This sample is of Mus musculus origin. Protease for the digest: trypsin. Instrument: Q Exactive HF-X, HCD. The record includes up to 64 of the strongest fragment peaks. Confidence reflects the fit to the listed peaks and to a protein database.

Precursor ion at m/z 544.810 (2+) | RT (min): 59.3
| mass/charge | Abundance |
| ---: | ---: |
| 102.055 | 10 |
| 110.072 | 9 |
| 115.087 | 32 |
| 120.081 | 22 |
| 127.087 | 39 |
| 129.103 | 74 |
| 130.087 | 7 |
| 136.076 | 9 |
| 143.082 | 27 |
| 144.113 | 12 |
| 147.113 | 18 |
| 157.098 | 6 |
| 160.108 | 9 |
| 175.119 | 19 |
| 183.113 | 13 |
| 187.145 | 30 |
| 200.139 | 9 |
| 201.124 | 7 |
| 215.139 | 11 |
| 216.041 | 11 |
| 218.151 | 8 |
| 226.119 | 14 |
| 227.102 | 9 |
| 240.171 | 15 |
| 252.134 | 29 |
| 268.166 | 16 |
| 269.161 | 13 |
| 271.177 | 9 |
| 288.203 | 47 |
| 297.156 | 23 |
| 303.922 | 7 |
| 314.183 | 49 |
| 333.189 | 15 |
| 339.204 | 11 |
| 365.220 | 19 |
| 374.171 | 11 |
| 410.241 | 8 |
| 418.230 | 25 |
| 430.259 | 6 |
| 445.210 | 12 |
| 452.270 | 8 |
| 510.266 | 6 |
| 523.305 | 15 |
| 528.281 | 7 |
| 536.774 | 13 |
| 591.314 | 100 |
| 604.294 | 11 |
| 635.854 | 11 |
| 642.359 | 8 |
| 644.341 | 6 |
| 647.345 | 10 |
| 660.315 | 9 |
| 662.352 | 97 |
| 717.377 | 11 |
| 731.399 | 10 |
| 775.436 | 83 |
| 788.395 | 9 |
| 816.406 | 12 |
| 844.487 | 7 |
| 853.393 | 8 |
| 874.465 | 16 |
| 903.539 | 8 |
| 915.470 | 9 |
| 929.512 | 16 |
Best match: [Carbamyl]-AAKLAPEFAK
Confidence: 0.50
Alternatives: AAK[Carbamyl]LAPEFAK (confidence 0.40)
Matched peaks, assuming the first:
- 147.113: y1
- 218.151: y2
- 365.220: y3
- 591.314: y5
- 662.352: y6
- 775.436: y7
- 903.539: y8
- 452.270: y8(2+)
- 314.183: b3
- 129.103: y1-H2O
- 130.087: y1-NH3
- 200.139: y2-H2O
- 201.124: y2-NH3
- 644.341: y6-H2O
- 297.156: b3-NH3
- 410.241: b4-NH3
- 374.171: int. PEF
- 445.210: int. APEF
- 102.055: immonium E
- 120.081: immonium F